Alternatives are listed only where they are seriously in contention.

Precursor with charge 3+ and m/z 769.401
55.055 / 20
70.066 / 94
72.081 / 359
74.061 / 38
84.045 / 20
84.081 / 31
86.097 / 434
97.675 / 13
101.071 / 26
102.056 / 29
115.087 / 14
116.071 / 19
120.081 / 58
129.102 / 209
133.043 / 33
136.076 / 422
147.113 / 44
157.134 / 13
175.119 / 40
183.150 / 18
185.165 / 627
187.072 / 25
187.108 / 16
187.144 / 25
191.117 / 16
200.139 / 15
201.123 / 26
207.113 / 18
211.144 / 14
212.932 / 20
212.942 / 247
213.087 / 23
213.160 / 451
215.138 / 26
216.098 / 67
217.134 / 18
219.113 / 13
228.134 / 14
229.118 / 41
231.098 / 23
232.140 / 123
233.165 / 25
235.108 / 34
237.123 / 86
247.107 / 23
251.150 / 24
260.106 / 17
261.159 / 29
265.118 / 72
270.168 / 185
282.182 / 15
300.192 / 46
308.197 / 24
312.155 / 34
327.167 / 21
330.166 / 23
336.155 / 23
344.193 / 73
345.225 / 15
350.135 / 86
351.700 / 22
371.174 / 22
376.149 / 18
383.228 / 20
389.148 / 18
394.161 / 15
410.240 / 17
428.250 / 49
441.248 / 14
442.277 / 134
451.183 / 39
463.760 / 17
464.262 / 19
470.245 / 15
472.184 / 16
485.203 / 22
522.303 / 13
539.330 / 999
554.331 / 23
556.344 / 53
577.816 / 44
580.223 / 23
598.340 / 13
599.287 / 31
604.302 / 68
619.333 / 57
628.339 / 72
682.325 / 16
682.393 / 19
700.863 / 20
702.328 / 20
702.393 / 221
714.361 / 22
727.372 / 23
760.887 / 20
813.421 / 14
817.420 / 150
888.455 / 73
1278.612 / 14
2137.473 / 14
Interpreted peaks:
| m/z | ion |
|---|---|
| 175.119 | y1 |
| 232.140 | y2 |
| 345.225 | y3 |
| 442.277 | y4 |
| 539.330 | y5 |
| 270.168 | y5²⁺ |
| 702.393 | y6 |
| 351.700 | y6²⁺ |
| 817.420 | y7 |
| 888.455 | y8 |
| 213.160 | b2 |
| 300.192 | b3 |
| 428.250 | b4 |
| 556.344 | b5 |
| 463.760 | b8²⁺ |
| 577.816 | b10²⁺ |
| 628.339 | b11²⁺ |
| 522.303 | y5-NH3 |
| 682.325 | y12-NH3²⁺ |
| 282.182 | b3-H2O |
| 410.240 | b4-H2O |
| 619.333 | b11-H2O²⁺ |
| 700.863 | b12-H2O²⁺ |
| 185.165 | a2 |
| 183.150 | internal PL-CO |
| 187.072 | internal AD |
| 187.108 | internal VS |
| 201.123 | internal VE-CO |
| 207.113 | internal YA-CO |
| 211.144 | internal PL |
| 213.087 | internal ET-H2O |
| 216.098 | internal SQ |
| 229.118 | internal VE |
| 231.098 | internal ET |
| 235.108 | internal YA |
| 237.123 | internal TY-CO |
| 247.107 | internal TY-H2O |
| 260.106 | internal C[Carbamidomethyl]V |
| 265.118 | internal TY |
| 308.197 | internal PPL |
| 312.155 | internal VET-H2O |
| 330.166 | internal VET |
| 336.155 | internal TYA |
| 344.193 | internal SQK |
| 350.135 | internal YAD |
| 371.174 | internal PLC[Carbamidomethyl] |
| 376.149 | internal DYP |
| 389.148 | internal C[Carbamidomethyl]VE |
| 394.161 | internal ETY |
| 441.248 | internal SQKP |
| 451.183 | internal TYAD |
| 470.245 | internal PLC[Carbamidomethyl]V |
| 599.287 | internal PLC[Carbamidomethyl]VE |
| 70.066 | imm(P) |
| 72.081 | imm(V) |
| 74.061 | imm(T) |
| 84.045 | imm(E-H2O) |
| 84.081 | imm(K-NH3) |
| 86.097 | imm(L/I) |
| 101.071 | imm(Q) |
| 102.056 | imm(E) |
| 133.043 | imm(C(cam)) |
| 136.076 | imm(Y) |
| 464.262 | b8²⁺ M+1 |
Peptide candidates: {"LVSQKPLC[Carbamidomethyl]VETYADYPPLGR": "99%"}
Mods: carbamidomethylation on C8; Intensity explained: 83%; Cleavages seen: 15 of 19; Source protein: Elongation factor 1-alpha (CNAG_06125, J9W2J0); Protein positions: 402-421; Taxon: Cryptococcus neoformans; Measured neutral mass: 2305.181 Da; Order not shown by the fragments: L1-V2, P6-C8, V9-E10

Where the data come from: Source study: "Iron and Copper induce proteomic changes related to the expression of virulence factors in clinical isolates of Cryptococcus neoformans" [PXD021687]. Source species: Cryptococcus neoformans VNI. Recorded for this sample: strain: clinical isolate 2807 (VNI); material: cytoplasmic protein extract of yeast cells; medium: minimal medium. The peptides result from digestion with trypsin. The peptides were measured on Q Exactive HF.